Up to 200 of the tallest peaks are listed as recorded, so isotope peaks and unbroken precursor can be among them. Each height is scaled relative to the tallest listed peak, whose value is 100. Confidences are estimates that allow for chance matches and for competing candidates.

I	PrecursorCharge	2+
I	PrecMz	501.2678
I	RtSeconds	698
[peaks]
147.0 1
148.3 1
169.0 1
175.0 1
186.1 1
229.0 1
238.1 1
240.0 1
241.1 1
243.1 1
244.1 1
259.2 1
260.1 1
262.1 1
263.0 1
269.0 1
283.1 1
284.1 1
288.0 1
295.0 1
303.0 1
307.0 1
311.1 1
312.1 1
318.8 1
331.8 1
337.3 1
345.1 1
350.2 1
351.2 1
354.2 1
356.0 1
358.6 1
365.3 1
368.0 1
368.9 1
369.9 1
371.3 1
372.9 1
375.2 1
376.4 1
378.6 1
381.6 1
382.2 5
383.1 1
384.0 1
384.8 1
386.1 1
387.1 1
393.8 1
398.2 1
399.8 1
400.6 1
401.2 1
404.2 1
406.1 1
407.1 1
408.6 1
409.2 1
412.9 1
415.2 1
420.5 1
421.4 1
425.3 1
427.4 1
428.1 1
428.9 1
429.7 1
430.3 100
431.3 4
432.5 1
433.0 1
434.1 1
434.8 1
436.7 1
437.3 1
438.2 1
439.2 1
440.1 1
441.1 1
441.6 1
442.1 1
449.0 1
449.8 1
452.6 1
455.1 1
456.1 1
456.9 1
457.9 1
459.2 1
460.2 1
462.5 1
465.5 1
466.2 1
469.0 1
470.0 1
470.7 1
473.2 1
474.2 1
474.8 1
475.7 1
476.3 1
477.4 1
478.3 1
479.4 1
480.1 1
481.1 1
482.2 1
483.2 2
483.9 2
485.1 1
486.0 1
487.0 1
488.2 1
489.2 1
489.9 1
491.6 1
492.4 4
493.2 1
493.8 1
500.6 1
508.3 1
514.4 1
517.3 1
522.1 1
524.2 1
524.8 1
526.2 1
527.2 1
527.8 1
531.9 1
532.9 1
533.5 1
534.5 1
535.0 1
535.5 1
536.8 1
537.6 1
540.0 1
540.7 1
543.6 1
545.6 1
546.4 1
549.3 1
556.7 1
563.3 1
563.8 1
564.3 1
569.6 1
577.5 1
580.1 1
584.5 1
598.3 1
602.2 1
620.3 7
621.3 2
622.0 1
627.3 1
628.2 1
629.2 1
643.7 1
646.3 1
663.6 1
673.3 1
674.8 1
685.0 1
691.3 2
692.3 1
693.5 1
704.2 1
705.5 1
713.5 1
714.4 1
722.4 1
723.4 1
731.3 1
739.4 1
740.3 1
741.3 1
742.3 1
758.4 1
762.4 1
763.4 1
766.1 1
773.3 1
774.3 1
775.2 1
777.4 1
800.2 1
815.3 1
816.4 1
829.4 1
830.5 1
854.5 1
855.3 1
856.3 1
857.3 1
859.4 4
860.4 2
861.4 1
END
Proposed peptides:
* AAPAAGSTLDK, probability 0.85
Calculated mass: 1000.5189 Da
Precursor error: +2.1 ppm
Share of listed intensity explained: 78%
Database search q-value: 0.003
Precursor neutral mass: 1000.521 Da
Order taken from the database: P3-A5, G6-K11
Identified fragments:
m/z 430.3: y9++
m/z 620.3: y6
m/z 382.2: b5
m/z 492.4: prec-H2O++
m/z 859.4: y9
m/z 621.3: y6 isotope
m/z 860.4: y9 isotope
m/z 383.1: b5 isotope

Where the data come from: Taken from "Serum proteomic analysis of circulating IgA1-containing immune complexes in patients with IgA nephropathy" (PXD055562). Enzyme used for proteolysis: trypsin. Instrument: LTQ Orbitrap Velos. Low-resolution MS/MS; allow 0.5 m/z on fragment masses.